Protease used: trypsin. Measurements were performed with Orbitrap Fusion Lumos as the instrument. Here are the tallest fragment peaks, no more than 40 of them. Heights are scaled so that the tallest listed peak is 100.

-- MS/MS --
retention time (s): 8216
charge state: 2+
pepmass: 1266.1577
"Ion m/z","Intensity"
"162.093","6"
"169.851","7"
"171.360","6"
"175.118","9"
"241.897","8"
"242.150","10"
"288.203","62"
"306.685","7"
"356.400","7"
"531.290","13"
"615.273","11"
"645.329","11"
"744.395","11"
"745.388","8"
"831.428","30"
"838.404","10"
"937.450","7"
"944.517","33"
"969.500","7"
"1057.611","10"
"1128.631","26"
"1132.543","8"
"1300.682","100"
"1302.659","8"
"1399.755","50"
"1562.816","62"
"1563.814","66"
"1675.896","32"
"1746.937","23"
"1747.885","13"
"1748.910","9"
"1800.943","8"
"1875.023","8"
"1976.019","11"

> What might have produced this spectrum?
{"GLAADQTQALYVGDAILSVNGADLR": "near certain, 99%"}

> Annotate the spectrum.
175.12 (y1); 242.15 (b3); 288.20 (y2); 531.29 (y5); 645.33 (y6); 744.40 (y7); 831.43 (y8); 838.40 (b9-H2O); 944.52 (y9); 969.50 (b10); 1057.61 (y10); 1128.63 (y11); 1300.68 (y13); 1399.76 (y14); 1562.82 (y15); 1563.81 (y15 iso1); 1675.90 (y16); 1746.94 (y17); 1875.02 (y18); 1976.02 (y19)

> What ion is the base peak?
Peak at m/z 1300.682, assigned y13: the last 13 residues (GDAILSVNGADLR), charge 1+.